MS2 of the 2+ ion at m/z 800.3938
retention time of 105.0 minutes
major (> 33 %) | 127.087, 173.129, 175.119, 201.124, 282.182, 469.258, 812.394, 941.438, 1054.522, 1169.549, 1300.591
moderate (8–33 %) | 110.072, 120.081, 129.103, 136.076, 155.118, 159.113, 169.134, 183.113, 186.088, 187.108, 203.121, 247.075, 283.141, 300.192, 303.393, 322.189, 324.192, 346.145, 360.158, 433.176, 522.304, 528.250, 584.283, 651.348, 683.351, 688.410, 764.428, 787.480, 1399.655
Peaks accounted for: y1 (175.119) | y2 (322.189) | y3 (469.258) | y4 (584.283) | y5 (683.351) | y6 (812.394) | y7 (941.438) | y8 (1054.522) | y9 (1169.549) | y10 (1300.591) | y11 (1399.655) | b2 (201.124) | b3 (300.192) | b2-18 (183.113) | b3-18 (282.182) | b5-18 (528.250) | a2 (173.129) | int(SV-28) (159.113) | int(SV) (187.108) | int(MD) (247.075) | int(VMD) (346.145) | int(MDI) (360.158) | int(SVMD) (433.176) | immonium F (120.081)
Suggested sequence: LSVMDIEEVDFFR 0.99
Mods: none | Theoretical neutral mass: 1598.7650 Da | Order not fixed by the main ion series: L1-S2

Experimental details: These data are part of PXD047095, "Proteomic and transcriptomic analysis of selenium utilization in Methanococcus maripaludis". Taxonomy: Methanococcus maripaludis. Conditions of this sample: strain: JJ (DSM 2067); genome: CP026606; material: cells; medium: McSe medium. Proteins were digested with trypsin. Fragmentation: HCD; instrument: Q Exactive.